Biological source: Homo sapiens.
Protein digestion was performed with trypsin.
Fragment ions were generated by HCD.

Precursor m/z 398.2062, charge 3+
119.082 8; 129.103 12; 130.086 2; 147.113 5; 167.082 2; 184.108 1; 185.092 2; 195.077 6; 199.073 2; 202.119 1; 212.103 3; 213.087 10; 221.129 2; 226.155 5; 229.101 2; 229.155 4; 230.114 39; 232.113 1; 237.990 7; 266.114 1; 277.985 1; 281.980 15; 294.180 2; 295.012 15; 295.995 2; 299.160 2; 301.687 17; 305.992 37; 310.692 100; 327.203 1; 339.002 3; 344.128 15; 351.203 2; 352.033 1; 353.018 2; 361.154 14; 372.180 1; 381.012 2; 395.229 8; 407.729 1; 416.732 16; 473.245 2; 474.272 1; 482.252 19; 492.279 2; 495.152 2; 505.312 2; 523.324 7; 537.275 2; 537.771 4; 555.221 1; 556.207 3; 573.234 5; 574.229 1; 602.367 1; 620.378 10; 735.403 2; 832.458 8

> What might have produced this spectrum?
1. TQMPDPKTFK [99%]

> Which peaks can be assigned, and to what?
mz,ion
147.11,y1
294.18,y2
395.23,y3
523.32,y4
620.38,y5
310.69,y5++
735.40,y6
832.46,y7
416.73,y7++
482.25,y8++
230.11,b2
361.15,b3
573.23,b5
129.10,y1-H2O
130.09,y1-NH3
505.31,y4-H2O
602.37,y5-H2O
301.69,y5-H2O++
407.73,y7-H2O++
473.25,y8-H2O++
537.28,y9-H2O++
537.77,y9-NH3++
212.10,b2-H2O
213.09,b2-NH3
344.13,b3-NH3
555.22,b5-H2O
556.21,b5-NH3
202.12,a2
226.16,internal PK
229.10,internal MP
327.20,internal PKT
474.27,internal PKTF

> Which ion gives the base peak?
m/z 310.692 is due to y5++, that is, the last 5 residues (PKTFK), charge 2+.